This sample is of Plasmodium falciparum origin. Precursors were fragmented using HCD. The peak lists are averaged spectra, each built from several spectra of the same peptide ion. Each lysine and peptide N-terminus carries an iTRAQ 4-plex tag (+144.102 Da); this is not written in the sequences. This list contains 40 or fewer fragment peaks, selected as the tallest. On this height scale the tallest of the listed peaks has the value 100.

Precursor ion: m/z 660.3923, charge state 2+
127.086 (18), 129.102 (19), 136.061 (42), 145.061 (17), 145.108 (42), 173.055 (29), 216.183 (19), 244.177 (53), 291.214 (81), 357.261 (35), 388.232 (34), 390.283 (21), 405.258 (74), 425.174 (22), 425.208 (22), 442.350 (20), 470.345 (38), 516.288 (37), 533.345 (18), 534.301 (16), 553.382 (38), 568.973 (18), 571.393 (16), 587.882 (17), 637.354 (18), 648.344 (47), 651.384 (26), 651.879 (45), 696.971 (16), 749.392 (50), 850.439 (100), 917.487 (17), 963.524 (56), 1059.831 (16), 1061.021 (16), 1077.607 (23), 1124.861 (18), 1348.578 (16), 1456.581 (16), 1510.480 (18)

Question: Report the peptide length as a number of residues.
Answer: Residues: 9.

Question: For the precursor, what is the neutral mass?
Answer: Neutral mass: 1318.770 Da; formula: (m/z − 1.00728) × 2.

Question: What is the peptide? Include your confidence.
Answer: VIITTNENK - secure, 99%

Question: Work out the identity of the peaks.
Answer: {"y1+": 291.214, "y2+": 405.258, "y3+": 534.301, "y4+": 648.344, "y5+": 749.392, "y6+": 850.439, "y7+": 963.524, "b1+": 244.177, "b2+": 357.261, "b3+": 470.345, "b4+": 571.393, "y2-NH3+": 388.232, "y3-H2O+": 516.288, "b4-H2O+": 553.382, "a1+": 216.183, "a3+": 442.350, "precursor-H2O++": 651.384, "precursor-NH3++": 651.879, "whole tag": 145.108}

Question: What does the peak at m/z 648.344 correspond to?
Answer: m/z 648.344 = y4+; the last 4 residues (NENK), charge 1+.